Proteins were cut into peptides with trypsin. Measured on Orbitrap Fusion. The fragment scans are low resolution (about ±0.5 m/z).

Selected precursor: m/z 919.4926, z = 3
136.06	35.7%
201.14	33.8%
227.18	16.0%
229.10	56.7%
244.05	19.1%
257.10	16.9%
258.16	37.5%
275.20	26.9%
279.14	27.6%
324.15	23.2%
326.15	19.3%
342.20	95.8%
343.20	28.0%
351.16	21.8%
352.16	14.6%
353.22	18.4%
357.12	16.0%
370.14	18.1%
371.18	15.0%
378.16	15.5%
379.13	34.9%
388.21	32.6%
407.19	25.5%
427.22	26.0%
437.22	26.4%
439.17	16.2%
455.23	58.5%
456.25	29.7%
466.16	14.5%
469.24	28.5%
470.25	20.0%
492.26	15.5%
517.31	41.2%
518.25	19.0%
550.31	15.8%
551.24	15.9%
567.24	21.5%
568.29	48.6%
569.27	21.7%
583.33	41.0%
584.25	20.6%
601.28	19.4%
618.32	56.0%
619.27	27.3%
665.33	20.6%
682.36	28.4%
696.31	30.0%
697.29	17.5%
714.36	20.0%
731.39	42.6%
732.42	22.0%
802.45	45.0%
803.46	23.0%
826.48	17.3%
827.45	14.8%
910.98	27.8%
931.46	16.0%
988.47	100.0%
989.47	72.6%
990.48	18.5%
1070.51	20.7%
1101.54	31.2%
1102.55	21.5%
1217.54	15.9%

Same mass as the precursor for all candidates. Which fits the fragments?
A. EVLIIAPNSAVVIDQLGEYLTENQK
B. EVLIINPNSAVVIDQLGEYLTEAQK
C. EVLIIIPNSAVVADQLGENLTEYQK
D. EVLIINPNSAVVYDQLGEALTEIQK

Answer D: EVLIINPNSAVVYDQLGEALTEIQK. Count the b and y ions that match: 8 for A, 9 for B, 7 for C and 16 for D.

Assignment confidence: secure, 99%
Peak assignments:
275.20 → y2
388.21 → y3
517.31 → y4
618.32 → y5
731.39 → y6
802.45 → y7
931.46 → y8
988.47 → y9
1101.54 → y10
229.10 → b2
342.20 → b3
455.23 → b4
568.29 → b5
682.36 → b6
1070.51 → b20++
257.10 → y2-H2O
601.28 → y5-NH3
714.36 → y6-NH3
324.15 → b3-H2O
437.22 → b4-H2O
550.31 → b5-H2O
665.33 → b6-NH3
201.14 → a2
427.22 → a4
136.06 → Imm-Y
518.25 → y4 isotope
569.27 → b5 isotope
619.27 → y5 isotope
732.42 → y6 isotope
803.46 → y7 isotope
1102.55 → y10 isotope